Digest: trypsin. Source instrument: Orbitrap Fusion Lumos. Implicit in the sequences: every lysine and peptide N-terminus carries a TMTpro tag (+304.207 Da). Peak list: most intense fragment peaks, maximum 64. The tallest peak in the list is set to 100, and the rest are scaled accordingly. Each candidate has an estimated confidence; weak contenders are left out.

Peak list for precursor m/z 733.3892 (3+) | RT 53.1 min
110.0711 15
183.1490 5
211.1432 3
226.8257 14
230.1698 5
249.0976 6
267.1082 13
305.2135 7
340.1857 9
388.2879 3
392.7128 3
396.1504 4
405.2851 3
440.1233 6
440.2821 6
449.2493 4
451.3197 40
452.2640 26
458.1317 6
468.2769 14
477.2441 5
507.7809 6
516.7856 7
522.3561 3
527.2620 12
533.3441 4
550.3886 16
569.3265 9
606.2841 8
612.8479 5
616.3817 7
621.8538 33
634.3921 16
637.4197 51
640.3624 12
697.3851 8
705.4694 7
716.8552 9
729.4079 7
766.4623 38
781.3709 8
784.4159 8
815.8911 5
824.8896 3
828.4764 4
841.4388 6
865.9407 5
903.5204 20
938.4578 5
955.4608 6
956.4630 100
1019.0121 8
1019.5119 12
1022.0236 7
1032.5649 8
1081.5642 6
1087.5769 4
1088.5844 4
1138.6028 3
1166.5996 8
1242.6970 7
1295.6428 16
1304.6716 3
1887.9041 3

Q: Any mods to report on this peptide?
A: No, nothing to report.

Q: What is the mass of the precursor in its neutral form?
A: A neutral mass of 2197.146 Da follows from (m/z − 1.00728) × 3.

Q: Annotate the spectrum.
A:
mz,ion
451.3197,y1+
550.3886,y2+
637.4197,y3+
766.4623,y4+
903.5204,y5+
452.2640,y5++
1032.5649,y6+
516.7856,y6++
1242.6970,y8+
621.8538,y8++
865.9407,y14++
468.2769,b1+
569.3265,b2+
640.3624,b3+
697.3851,b4+
784.4159,b5+
841.4388,b6+
956.4630,b7+
1166.5996,b9+
1295.6428,b10+
716.8552,b11++
781.3709,b12++
824.8896,b13++
507.7809,y6-H2O++
612.8479,y8-H2O++
938.4578,b7-H2O+
815.8911,b13-H2O++
440.2821,a1+
1138.6028,a9+
183.1490,internal-PL-CO
211.1432,internal-PL
249.0976,internal-EH-H2O
267.1082,internal-EH
340.1857,internal-PLE
396.1504,internal-EHE
477.2441,internal-PLEH
606.2841,internal-PLEHE
110.0711,Imm-H
305.2135,intact tag

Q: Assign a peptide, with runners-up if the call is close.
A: YTAGSGDPLEHESVK [firm, 99%]